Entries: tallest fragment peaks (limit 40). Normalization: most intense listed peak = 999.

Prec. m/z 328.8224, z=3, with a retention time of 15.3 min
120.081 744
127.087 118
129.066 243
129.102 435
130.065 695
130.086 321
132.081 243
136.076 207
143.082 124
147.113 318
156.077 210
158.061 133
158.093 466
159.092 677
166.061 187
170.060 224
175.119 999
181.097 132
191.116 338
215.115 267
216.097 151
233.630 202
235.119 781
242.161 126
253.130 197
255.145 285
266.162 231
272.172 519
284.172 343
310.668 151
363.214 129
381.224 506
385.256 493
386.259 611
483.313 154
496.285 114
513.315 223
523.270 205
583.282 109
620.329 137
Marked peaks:
  159.092 W immonium
  381.224 y3
  129.102 y1-H2O
  284.172 y2
  191.116 y3^2
  130.086 y1-NH3
  147.113 y1
  266.162 y2-H2O
  216.097 b2
  363.214 y3-H2O
  583.282 y5
Proposed sequence: TNWSDPHK [confident]
Elemental formula: C43H61N13O14
Mass error: -0.7 ppm
Bonds covered: 5 of 7
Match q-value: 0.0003
From protein: L-xylulose reductase (Dcxr, Q91X52)
Protein positions: 189-196

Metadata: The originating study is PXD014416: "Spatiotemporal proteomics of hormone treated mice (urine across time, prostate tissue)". Organism: Mus musculus. Conditions of this sample: material: prostate; treatment: untreated; time: 8 weeks. Proteolysis was carried out with trypsin. Setup: Q Exactive, HCD.